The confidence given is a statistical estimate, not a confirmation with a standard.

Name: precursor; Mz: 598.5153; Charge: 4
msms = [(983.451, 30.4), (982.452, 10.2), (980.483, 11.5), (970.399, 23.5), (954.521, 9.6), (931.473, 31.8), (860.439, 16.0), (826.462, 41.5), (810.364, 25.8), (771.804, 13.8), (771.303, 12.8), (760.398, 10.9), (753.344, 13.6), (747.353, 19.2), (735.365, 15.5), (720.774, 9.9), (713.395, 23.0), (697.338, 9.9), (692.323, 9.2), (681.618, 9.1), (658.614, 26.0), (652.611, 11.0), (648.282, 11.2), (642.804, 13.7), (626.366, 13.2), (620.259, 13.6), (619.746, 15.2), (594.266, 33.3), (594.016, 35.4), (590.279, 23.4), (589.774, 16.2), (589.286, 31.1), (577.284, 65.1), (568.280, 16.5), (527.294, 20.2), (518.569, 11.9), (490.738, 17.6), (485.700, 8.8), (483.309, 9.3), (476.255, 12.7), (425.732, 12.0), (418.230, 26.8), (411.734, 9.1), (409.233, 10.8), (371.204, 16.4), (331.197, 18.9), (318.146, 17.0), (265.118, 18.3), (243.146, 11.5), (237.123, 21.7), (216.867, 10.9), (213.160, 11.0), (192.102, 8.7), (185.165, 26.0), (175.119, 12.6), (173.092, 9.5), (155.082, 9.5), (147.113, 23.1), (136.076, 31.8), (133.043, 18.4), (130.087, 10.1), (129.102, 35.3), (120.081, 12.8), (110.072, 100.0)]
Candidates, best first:
1. GRLEAVSHTSDMHC[Carbamidomethyl]GYGDSPSK [almost certain]
Calculated mass: 2390.0379 Da
Precursor mass error: -2.4 ppm
Share of listed intensity explained: 55%
Cleavages seen: 14 of 21
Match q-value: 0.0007
Organism: Mus musculus
Observed mass: 2390.032 Da
Assignments: 110.072 Imm-H, 129.102 y1-H2O+, 130.087 y1-NH3+, 133.043 Imm-C(cam), 136.076 Imm-Y, 147.113 y1+, 331.197 y3+, 418.230 y4+, 425.732 b8++, 476.255 b9++, 485.700 y9++, 527.294 b5+, 568.280 b11-H2O++, 577.284 b11++, 590.279 y6+, 594.016 p-H2O++++, 594.266 p-NH3++++, 619.746 y11++, 626.366 b6+, 642.804 b12++, 658.614 b18+++, 713.395 b7+, 720.774 y13++, 753.344 y7+, 771.303 y14++, 771.804 y14++ isotope, 810.364 y8+, 970.399 y9+

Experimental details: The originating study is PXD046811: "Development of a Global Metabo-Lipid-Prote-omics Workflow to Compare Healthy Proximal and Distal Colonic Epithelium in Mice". Organism: Mus musculus. Experimental condition: genotype: wild type; health: healthy. The protease here was trypsin. Mass spectrometer Q Exactive HF-X, fragmentation HCD.